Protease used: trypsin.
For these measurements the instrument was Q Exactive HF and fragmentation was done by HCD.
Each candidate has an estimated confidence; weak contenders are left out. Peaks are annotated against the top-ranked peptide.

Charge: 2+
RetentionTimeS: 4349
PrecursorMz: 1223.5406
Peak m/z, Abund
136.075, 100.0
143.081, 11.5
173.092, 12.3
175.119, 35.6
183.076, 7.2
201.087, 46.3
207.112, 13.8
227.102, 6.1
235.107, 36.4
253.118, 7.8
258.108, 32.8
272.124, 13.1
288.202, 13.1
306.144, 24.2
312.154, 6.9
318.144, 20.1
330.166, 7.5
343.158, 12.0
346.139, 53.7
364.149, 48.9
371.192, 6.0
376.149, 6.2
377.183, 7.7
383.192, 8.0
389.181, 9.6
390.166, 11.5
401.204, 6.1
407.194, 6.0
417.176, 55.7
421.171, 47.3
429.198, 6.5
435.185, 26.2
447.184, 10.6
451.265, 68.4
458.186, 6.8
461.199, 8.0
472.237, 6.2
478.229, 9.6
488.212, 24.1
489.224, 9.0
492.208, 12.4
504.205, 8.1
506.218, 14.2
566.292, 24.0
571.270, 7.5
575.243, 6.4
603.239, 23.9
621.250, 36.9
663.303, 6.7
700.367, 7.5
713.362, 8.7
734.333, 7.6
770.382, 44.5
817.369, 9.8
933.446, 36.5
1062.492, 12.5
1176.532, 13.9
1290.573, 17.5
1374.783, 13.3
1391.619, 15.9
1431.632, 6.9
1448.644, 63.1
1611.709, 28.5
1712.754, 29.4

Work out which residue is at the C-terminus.
Residue: arginine (R).

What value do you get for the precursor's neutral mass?
2445.067 Da, where the mass equals 2 times (m/z − 1.00728).

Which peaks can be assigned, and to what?
175.119 -> y1 +R; 288.202 -> y2 +L; 451.265 -> y3 +Y; 566.292 -> y4 +D; 713.362 -> y5 +F; 770.382 -> y6 +G; 933.446 -> y7 +Y; 1062.492 -> y8 +E; 1176.532 -> y9 +N; 1290.573 -> y10 +N; 1391.619 -> y11 +T; 1448.644 -> y12 +G; 1611.709 -> y13 +Y; 1712.754 -> y14 +T; 201.087 -> b2 +EA; 364.149 -> b3 +Y; 435.185 -> b4 +A; 621.250 -> b6 +AD; 734.333 -> b7 +I; 183.076 -> b2-18; 346.139 -> b3-18; 417.176 -> b4-18; 488.212 -> b5-18; 603.239 -> b6-18; 817.369 -> b8-18; 173.092 -> a2; 407.194 -> a4; 143.081 -> internal AA; 207.112 -> internal AY-28; 235.107 -> internal AY; 258.108 -> internal AAD; 306.144 -> internal AYA; 312.154 -> internal DIT-18; 330.166 -> internal DIT; 371.192 -> internal AADI; 377.183 -> internal AYAA; 401.204 -> internal ADIT; 421.171 -> internal YAAD; 136.075 -> imm(Y)

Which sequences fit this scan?
EAYAADITYGTNNEYGFDYLR
Estimated probability: 99%

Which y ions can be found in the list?
y1, y2, y3, y4, y5, y6, y7, y8, y9, y10, y11, y12, y13 and y14.

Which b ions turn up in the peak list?
b2, b3, b4, b6 and b7.

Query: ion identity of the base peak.
Identity of m/z 136.075: imm(Y) - the immonium ion of tyrosine.

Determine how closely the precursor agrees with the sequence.
Referenced to the computed m/z of 1223.5453, the error is -3.9 ppm.